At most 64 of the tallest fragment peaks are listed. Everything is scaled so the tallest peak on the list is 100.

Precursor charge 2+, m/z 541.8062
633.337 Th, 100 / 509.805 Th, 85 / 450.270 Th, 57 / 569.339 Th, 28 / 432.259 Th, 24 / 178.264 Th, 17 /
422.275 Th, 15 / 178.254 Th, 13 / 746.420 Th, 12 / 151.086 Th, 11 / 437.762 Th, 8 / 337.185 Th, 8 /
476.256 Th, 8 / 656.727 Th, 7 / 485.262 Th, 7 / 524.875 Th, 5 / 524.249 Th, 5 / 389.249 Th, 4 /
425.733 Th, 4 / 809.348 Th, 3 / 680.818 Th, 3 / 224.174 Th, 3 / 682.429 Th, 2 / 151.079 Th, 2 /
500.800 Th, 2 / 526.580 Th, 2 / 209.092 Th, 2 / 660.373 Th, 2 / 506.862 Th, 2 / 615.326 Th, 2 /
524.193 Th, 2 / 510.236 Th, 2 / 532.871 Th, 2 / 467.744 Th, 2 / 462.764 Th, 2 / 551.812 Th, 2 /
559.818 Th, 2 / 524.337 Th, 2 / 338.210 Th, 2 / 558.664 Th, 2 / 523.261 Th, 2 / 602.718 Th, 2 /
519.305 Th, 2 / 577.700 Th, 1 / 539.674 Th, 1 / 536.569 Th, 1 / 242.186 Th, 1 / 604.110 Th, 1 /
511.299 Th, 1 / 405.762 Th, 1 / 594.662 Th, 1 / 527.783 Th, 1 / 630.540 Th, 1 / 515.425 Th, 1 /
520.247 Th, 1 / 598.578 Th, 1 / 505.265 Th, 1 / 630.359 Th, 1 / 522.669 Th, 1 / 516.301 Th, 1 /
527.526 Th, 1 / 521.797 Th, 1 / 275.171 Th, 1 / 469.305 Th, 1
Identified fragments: [(209.092, "b2"), (242.186, "internal-KL"), (337.185, "b3"), (389.249, "y3"), (405.762, "y7-CH4SO^2+"), (422.275, "a4"), (425.733, "b7^2+"), (432.259, "b4-H2O"), (437.762, "y7^2+"), (450.270, "b4"), (467.744, "b8-NH3^2+"), (476.256, "b8^2+"), (509.805, "p-CH4SO^2+"), (569.339, "y5-CH4SO"), (615.326, "y5-H2O"), (630.359, "b6-CH4SO"), (633.337, "y5"), (746.420, "y6")]
Possible peptides:
#1 [-17.0265]-QPKLPM[+15.9949]RTL | high
Molecular formula: C48H83N13O13S; Theoretical neutral mass: 1081.5954 Da; Precursor error: +2.3 ppm; Protein: Eukaryotic translation initiation factor 4 gamma 3 (EIF4G3, O43432); Location: 658-666; Neutral mass: 1081.598 Da; Stretches of unproven order: Q1-P2, P5-M6

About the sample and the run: The sample was prepared from Homo sapiens. The sample: material: brain tumor tissue; clinical group: medulloblastoma; extract: HLA class I immunoprecipitation (W6/32). Digestion: none; peptides measured without protease treatment. Spectra from Orbitrap Fusion Lumos, fragmentation method CID.